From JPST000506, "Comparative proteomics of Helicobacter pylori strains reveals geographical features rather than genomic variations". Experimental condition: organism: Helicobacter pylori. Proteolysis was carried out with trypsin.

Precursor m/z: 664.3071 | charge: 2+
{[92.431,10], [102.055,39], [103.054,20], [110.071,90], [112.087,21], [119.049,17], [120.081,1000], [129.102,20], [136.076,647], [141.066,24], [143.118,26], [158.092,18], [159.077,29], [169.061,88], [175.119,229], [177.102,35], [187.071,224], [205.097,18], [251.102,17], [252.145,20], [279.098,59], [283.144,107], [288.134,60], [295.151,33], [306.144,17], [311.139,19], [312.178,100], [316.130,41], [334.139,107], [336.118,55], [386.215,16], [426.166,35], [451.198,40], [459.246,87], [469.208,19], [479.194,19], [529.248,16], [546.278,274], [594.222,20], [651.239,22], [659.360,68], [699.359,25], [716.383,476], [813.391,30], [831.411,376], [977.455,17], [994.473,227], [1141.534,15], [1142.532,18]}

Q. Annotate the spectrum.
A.
175.12: y1 +R
312.18: y2 +H
459.25: y3 +F
546.28: y4 +S
659.36: y5 +L
716.38: y6 +G
831.41: y7 +D
994.47: y8 +Y
1141.53: y9 +F
187.07: b2 +EG
334.14: b3 +F
158.09: y1-NH3
295.15: y2-NH3
529.25: y4-NH3
699.36: y6-NH3
977.46: y8-NH3
169.06: b2-H2O
316.13: b3-H2O
479.19: b4-H2O
594.22: b5-H2O
651.24: b6-H2O
102.06: a1
159.08: a2
306.14: a3
177.10: int GF-CO
205.10: int GF
251.10: int YD-CO
279.10: int YD
283.14: int FY-CO
311.14: int FY
336.12: int YDG
426.17: int FYD
110.07: imm(H)
112.09: imm(R-NH3)
120.08: imm(F)
136.08: imm(Y)
1142.53: y9+i

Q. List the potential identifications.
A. EGFYDGLSFHR
Confidence in the match: very strong, 99%